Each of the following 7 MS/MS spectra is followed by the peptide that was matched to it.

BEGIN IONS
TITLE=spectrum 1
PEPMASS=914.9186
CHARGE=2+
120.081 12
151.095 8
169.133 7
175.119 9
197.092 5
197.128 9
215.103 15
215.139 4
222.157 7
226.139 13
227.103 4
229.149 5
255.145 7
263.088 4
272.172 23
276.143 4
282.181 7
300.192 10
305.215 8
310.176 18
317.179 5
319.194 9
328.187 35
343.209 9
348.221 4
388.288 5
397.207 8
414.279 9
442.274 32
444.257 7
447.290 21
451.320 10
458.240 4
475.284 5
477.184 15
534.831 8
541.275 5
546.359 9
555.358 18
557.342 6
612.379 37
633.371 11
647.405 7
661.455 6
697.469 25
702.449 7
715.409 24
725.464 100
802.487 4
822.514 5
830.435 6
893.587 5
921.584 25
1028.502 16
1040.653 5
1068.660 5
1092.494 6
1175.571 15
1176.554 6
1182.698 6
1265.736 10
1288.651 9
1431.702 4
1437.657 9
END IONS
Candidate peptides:
1. [+42.0106]-ATLC[+45.9877]LFDM[+15.9949]DGTLTAPR [0.90]
Protein match: Phosphomannomutase 2 (Pmm2, Q9Z2M7)
Organism: Mus musculus
What each peak is:
* 328.187 = b3
* 715.409 = y7
* 272.172 = y2
* 310.176 = b3-H2O
* 1028.502 = y10-CH4SO
* 1175.571 = y11-CH4SO
* 215.103 = b2
* 477.184 = b4
* 120.081 = immonium F
* 300.192 = a3
* 1437.657 = y13-CH4SO
* 175.119 = y1
* 1288.651 = y12-CH4SO
* 343.209 = y3
* 255.145 = y2-NH3
* 444.257 = y4
* 557.342 = y5
* 1092.494 = y10
* 830.435 = y8
* 197.092 = b2-H2O

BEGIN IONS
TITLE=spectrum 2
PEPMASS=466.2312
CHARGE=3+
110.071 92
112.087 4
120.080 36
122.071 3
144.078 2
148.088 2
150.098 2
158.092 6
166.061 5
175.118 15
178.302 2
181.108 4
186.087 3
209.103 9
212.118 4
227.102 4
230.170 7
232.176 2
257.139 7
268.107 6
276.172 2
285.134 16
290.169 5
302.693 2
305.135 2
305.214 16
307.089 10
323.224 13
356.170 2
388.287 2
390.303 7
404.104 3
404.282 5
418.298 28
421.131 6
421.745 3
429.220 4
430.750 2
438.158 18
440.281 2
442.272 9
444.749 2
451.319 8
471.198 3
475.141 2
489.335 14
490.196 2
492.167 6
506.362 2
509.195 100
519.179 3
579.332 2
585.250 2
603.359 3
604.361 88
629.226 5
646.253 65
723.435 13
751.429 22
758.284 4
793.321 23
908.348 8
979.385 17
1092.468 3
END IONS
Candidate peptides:
1. [+304.2071]-LADFHANC[+45.9877]R [0.90]
Protein match: GDNF family receptor alpha-2 (Gfra2, O08842)
Organism: Mus musculus
What each peak is:
* 509.195 = y4
* 110.071 = immonium H
* 604.361 = b3
* 646.253 = y5
* 120.080 = immonium F
* 418.298 = b1
* 793.321 = y6
* 751.429 = b4
* 438.158 = y3
* 979.385 = y8
* 305.214 = whole tag
* 285.134 = internal FH
* 175.118 = y1
* 489.335 = b2
* 723.435 = a4
* 307.089 = y2-NH3
* 209.103 = internal HA
* 908.348 = y7
* 390.303 = a1
* 257.139 = internal FH-CO
* 421.131 = y3-NH3
* 492.167 = y4-NH3
* 158.092 = y1-NH3
* 629.226 = y5-NH3
* 181.108 = internal HA-CO
* 112.087 = immonium R-NH3
* 471.198 = internal ADFH
* 186.087 = internal AN
* 356.170 = internal FHA
* 490.196 = y8++
* 444.749 = b5++

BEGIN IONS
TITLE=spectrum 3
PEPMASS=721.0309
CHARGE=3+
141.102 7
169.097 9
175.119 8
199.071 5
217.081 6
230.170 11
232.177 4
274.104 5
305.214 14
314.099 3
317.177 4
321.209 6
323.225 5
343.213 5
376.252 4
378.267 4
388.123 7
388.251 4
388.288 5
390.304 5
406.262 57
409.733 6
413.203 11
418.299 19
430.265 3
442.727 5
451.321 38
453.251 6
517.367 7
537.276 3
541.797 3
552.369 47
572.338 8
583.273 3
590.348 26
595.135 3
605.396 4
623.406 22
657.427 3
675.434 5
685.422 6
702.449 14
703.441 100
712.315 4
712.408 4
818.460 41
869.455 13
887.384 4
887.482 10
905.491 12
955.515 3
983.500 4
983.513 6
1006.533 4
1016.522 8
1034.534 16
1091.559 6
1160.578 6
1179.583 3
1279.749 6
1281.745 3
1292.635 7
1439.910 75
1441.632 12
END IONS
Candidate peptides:
1. [+304.2071]-TPSLDSEGSNC[+45.9877]PATK[+304.2071] [0.90]
Protein match: Agrin (Agrn, A2ASQ1)
Organism: Mus musculus
What each peak is:
* 406.262 = b1
* 552.369 = y2
* 818.460 = b5
* 451.321 = y1
* 590.348 = b3
* 623.406 = y3
* 1034.534 = b7
* 305.214 = whole tag
* 702.449 = y4-H2O
* 869.455 = y5
* 1441.632 = b11
* 905.491 = b6
* 413.203 = internal PSLD
* 887.482 = b6-H2O
* 169.097 = internal PA
* 572.338 = b3-H2O
* 1016.522 = b7-H2O
* 141.102 = internal PA-CO
* 1292.635 = b10
* 217.081 = internal SE
* 685.422 = b4-H2O
* 1091.559 = b8
* 1160.578 = b9-H2O
* 274.104 = internal SEG
* 199.071 = internal SE-H2O
* 983.500 = y6
* 378.267 = a1
* 605.396 = y3-H2O

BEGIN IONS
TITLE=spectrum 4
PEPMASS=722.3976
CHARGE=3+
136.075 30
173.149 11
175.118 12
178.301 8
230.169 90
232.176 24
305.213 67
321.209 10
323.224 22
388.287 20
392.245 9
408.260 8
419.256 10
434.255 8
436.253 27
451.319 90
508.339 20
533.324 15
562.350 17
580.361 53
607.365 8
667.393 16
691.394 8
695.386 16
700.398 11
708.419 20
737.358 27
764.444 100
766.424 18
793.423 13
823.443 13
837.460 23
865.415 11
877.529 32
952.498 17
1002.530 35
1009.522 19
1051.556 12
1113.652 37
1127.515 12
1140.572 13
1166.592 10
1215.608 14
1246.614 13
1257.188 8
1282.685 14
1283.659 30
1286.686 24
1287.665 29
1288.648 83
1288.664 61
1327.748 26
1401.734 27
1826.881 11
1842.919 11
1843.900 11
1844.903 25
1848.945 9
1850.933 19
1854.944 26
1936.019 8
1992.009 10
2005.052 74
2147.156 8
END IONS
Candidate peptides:
1. [+304.2071]-SAC[+45.9877]K[+304.2071]EDIPSEK[+304.2071] [0.90]
What each peak is:
* 764.444 = y4
* 451.319 = y1
* 1288.648 = b6
* 305.213 = whole tag
* 580.361 = y2
* 877.529 = y5
* 1401.734 = b7
* 562.350 = y2-H2O
* 667.393 = y3
* 392.245 = b1

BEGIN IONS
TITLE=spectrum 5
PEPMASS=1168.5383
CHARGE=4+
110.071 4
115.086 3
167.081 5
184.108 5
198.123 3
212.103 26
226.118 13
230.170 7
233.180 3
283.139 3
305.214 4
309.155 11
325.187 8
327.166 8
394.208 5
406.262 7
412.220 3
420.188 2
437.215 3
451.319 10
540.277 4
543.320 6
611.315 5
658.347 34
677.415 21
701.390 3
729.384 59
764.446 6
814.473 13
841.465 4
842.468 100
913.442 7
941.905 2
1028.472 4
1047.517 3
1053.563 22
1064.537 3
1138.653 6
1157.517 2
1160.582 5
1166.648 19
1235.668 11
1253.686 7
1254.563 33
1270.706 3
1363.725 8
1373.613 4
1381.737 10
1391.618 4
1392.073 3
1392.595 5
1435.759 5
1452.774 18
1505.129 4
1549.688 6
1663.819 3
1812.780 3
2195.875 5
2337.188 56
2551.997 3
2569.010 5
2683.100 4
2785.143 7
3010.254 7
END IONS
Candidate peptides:
1. [+304.2071]-THDALPNLSQAPNPQTLSGTEC[+45.9877]YAC[+45.9877]LGTHPEDC[+45.9877]SPEK[+304.2071] [0.90]
Protein match: Ly6/PLAUR domain-containing protein 5 (Lypd5, Q9D7Z7)
Organism: Mus musculus
What each peak is:
* 842.468 = b5
* 729.384 = b4
* 658.347 = b3
* 1254.563 = y8
* 212.103 = internal PN
* 1053.563 = b7
* 677.415 = y3
* 1166.648 = b8
* 1452.774 = b11
* 226.118 = internal PQ
* 814.473 = a5
* 309.155 = internal PNP
* 1235.668 = b9-H2O
* 451.319 = y1
* 1381.737 = b10
* 1363.725 = b10-H2O
* 325.187 = internal LPN
* 327.166 = internal PQT
* 913.442 = y5
* 1253.686 = b9
* 406.262 = b1
* 1549.688 = y11
* 764.446 = y4
* 1138.653 = a8
* 543.320 = b2
* 611.315 = internal PNLSQA
* 184.108 = internal PN-CO
* 1435.759 = b11-NH3
* 2569.010 = y20
* 540.277 = internal PNLSQ
* 1391.618 = y9
* 110.071 = immonium H
* 305.214 = whole tag
* 1028.472 = y6
* 1373.613 = y9-H2O
* 283.139 = internal APN
* 412.220 = internal PNLS
* 701.390 = a4
* 1392.073 = y22++
* 437.215 = internal HDAL
* 198.123 = internal PQ-CO
* 2551.997 = y20-NH3
* 941.905 = y14++
* 1157.517 = y7

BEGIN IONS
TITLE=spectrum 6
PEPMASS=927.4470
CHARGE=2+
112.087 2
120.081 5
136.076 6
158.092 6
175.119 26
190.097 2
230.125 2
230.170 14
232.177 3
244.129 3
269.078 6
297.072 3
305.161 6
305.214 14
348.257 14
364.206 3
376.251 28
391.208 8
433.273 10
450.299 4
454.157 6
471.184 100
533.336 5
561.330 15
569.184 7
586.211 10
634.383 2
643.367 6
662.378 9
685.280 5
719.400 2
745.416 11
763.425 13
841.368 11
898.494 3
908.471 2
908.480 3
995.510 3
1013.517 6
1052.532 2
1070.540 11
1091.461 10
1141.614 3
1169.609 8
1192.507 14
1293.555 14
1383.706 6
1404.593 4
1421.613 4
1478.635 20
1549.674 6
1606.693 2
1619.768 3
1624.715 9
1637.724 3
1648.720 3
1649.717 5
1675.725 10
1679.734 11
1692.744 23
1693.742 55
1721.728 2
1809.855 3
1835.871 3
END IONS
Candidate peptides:
1. [+304.2071]-AGQTTYSGVVDC[+45.9877]FR [0.90]
Protein match: Electrogenic aspartate/glutamate antiporter SLC25A12, mitochondrial (Slc25a12, Q8BH59)
Organism: Mus musculus
What each peak is:
* 471.184 = y3
* 376.251 = b1
* 175.119 = y1
* 1478.635 = y13
* 561.330 = b3
* 1293.555 = y11
* 1192.507 = y10
* 305.214 = whole tag
* 348.257 = a1
* 763.425 = b5
* 1070.540 = b8
* 841.368 = y7
* 745.416 = b5-H2O
* 1091.461 = y9
* 433.273 = b2
* 586.211 = y4
* 662.378 = b4
* 1169.609 = b9
* 569.184 = y4-NH3
* 305.161 = y2-NH3
* 1383.706 = b11
* 1013.517 = b7
* 158.092 = y1-NH3
* 454.157 = y3-NH3
* 136.076 = immonium Y
* 269.078 = internal C[+45.9877]F-CO
* 685.280 = y5
* 533.336 = a3
* 120.081 = immonium F
* 1404.593 = y12-NH3
* 1421.613 = y12
* 908.480 = b6-H2O
* 297.072 = internal C[+45.9877]F
* 1141.614 = a9
* 244.129 = internal SGV
* 995.510 = b7-H2O
* 634.383 = a4
* 1052.532 = b8-H2O
* 112.087 = immonium R-NH3

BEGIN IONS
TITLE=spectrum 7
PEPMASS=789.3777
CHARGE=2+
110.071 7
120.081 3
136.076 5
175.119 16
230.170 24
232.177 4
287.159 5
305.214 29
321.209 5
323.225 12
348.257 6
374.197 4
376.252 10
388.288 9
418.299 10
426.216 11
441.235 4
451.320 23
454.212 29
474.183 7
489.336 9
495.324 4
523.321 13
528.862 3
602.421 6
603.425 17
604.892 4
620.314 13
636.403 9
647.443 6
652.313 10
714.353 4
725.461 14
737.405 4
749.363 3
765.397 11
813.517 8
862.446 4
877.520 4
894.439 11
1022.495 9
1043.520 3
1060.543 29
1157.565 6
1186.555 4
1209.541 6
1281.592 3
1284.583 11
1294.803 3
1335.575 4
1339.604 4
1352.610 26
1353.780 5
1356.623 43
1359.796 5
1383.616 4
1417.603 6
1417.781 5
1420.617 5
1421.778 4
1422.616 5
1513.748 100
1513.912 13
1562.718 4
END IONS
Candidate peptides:
1. [+304.2071]-C[+45.9877]PTLEQYAM[+15.9949]R [0.90]
Protein match: T-complex protein 1 subunit epsilon (Cct5, P80316)
Organism: Mus musculus
What each peak is:
* 1060.543 = y9-CH4SO
* 305.214 = whole tag
* 454.212 = b1
* 175.119 = y1
* 620.314 = y5-CH4SO
* 765.397 = b4
* 426.216 = a1
* 894.439 = b5
* 652.313 = b3
* 1022.495 = b6
* 136.076 = immonium Y
* 862.446 = y7-CH4SO
* 737.405 = a4
* 749.363 = y6-CH4SO

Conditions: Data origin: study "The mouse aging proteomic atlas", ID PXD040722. organism=Mus musculus. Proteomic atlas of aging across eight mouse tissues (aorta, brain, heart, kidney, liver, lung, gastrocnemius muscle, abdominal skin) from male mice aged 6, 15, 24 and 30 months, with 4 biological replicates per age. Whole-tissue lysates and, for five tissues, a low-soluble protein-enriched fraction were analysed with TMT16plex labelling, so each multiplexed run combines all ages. enzyme=trypsin. Instrument of acquisition: Orbitrap Fusion Lumos.